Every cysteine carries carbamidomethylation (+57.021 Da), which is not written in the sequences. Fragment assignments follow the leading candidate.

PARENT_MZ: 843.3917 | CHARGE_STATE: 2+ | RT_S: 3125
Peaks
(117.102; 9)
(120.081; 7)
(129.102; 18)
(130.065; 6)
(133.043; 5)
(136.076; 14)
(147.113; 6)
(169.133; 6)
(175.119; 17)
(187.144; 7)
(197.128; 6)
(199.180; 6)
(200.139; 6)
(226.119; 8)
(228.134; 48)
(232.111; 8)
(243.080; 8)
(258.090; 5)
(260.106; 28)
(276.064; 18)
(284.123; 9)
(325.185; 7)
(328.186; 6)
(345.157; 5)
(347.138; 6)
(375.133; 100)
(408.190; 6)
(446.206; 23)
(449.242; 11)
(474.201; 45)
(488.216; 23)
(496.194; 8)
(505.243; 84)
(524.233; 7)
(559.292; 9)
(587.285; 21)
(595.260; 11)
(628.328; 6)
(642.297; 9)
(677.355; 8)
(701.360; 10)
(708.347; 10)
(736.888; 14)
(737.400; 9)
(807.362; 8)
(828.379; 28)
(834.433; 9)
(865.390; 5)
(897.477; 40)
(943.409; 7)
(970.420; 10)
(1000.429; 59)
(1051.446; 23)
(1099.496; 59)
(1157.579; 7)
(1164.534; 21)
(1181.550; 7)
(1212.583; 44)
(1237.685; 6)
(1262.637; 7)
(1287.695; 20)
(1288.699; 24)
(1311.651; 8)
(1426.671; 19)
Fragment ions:
- y1, 147.113
- y3, 408.190
- y4, 505.243
- y5, 642.297
- y6, 828.379
- y7, 943.409
- y8, 1000.429
- y9, 1099.496
- y10, 1212.583
- y11, 1311.651
- y12, 1426.671
- b2, 260.106
- b3, 375.133
- b4, 474.201
- b5, 587.285
- b10, 1181.550
- y1-H2O, 129.102
- y4-NH3, 488.216
- a2, 232.111
- a3, 347.138
- a4, 446.206
- a5, 559.292
- int. PC, 258.090
- int. CD, 276.064
- int. DVI, 328.186
- int. GDWH, 496.194
- C(cam) immonium, 133.043
Assignment: VCDVIVGDWHPCTK
P(correct): 0.99
Competing matches: none close
Formula: C73H112N20O22S2
Share of listed intensity explained: 60%
From protein: Sodium/potassium-transporting ATPase subunit beta-2 (100120521, A0A7M7G561)
Measured neutral mass: 1684.769 Da

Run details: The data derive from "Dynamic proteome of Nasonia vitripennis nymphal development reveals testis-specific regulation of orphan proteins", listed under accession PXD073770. The sample was prepared from Nasonia vitripennis. Protease used: trypsin. Acquisition instrument: Q Exactive HF.